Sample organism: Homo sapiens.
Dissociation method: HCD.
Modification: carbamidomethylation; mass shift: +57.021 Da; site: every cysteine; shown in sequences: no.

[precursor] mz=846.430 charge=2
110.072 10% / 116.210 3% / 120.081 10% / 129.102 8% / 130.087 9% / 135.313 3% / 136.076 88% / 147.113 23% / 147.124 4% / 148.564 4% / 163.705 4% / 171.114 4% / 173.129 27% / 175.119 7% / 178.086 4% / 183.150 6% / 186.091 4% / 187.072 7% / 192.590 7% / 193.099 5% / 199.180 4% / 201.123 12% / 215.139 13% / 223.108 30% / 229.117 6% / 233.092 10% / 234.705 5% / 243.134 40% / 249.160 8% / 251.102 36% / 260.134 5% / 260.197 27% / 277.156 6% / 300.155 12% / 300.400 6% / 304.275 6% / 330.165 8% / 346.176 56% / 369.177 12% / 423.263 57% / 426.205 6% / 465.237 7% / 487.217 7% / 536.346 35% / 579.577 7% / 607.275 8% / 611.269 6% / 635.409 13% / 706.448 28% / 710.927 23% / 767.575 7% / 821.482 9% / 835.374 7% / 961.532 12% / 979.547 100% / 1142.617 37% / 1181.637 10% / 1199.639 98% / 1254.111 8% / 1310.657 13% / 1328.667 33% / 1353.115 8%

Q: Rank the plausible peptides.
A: YSLEGYGTDAVIYIK [0.99]

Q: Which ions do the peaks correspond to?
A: 147.113 y_1; 260.197 y_2; 423.263 y_3; 536.346 y_4; 635.409 y_5; 706.448 y_6; 821.482 y_7; 979.547 y_9; 1142.617 y_10; 1199.639 y_11; 1328.667 y_12; 251.102 b_2; 129.102 y_1-H2O; 130.087 y_1-NH3; 961.532 y_9-H2O; 1181.637 y_11-H2O; 1310.657 y_12-H2O; 233.092 b_2-H2O; 346.176 b_3-H2O; 223.108 a_2; 171.114 int(AV); 173.129 int(SL-CO); 187.072 int(EG); 201.123 int(SL); 215.139 int(LE-CO); 243.134 int(LE); 249.160 int(IY-CO); 277.156 int(IY); 300.155 int(LEG); 330.165 int(SLE); 136.076 Imm-Y

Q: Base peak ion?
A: The ion y_9 gives the peak at m/z 979.547; it corresponds to the last 9 residues (GTDAVIYIK), charge 1+.

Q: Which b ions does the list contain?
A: b2.

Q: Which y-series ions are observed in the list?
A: y1, y2, y3, y4, y5, y6, y7, y9, y10, y11 and y12.